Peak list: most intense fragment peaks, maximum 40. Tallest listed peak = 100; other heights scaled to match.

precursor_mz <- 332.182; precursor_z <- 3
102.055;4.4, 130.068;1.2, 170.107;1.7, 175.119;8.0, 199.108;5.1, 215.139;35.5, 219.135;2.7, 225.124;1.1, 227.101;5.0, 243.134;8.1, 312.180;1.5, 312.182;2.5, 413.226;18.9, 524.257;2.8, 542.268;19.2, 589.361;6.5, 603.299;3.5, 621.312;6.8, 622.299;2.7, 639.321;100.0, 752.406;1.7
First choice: LEIPETHR (99%)
Modifications: none
Chemical formula: C43H71N13O14
Explained intensity: 92%
Backbone bonds with an ion: 6 of 7
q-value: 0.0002
Observed mass: 993.524 Da
Residues the ladder does not order: L1-E2
Fragment ions: immonium E 102.055 | y1 175.119 | int(PE-CO) 199.108 | a2 215.139 | b2-H2O 225.124 | int(PE) 227.101 | b2 243.134 | y2 312.180 | y3 413.226 | y4-H2O 524.257 | y4 542.268 | y5-H2O 621.312 | y5-NH3 622.299 | y5 639.321 | y6 752.406

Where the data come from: Cleavage enzyme: trypsin.